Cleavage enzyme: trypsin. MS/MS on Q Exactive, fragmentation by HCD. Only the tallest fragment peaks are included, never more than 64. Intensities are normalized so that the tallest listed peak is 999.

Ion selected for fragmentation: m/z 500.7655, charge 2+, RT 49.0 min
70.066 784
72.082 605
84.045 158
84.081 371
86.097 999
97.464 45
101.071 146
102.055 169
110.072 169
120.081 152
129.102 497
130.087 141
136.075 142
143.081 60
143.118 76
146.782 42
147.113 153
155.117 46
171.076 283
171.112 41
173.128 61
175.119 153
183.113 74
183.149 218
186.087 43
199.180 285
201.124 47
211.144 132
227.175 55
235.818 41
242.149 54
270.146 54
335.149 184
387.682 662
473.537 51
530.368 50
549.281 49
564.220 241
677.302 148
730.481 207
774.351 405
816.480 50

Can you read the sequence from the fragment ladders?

Converting the precursor at m/z 500.7655 (2+) to neutral mass gives 999.516 Da.

y ladder, starting at 19.018 for water plus a proton, read from the C-terminus:
y1 175.119: +156.101 = R
y2 335.149: +160.030 = C(+57.02)
y4 564.220: +229.071 = tentatively D + N, order unknown
y5 677.302: +113.082 = L/I
y6 774.351: +97.049 = P
Remainder from the last y ion to MH+: 226.17 = tentatively L/I + L/I

Combined: {226.17}PL{229.071}C(+57.02)R. These steps give only the mass of each gap. Any L could be I.

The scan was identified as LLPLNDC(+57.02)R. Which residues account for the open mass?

Gap 226.17 -> LL (226.168)
Gap 229.071 -> ND (229.070)
Whole peptide: calculated 999.517 Da, measured 999.516.

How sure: 0.99
Peak identities: 175.119 y1 +R, 335.149 y2 +C(+57.02), 564.220 y4 +ND, 677.302 y5 +L, 774.351 y6 +P, 387.682 y6++, 227.175 b2 +LL, 199.180 a2, 183.149 internal LP-CO, 211.144 internal LP, 70.066 Imm-P, 86.097 Imm-L/I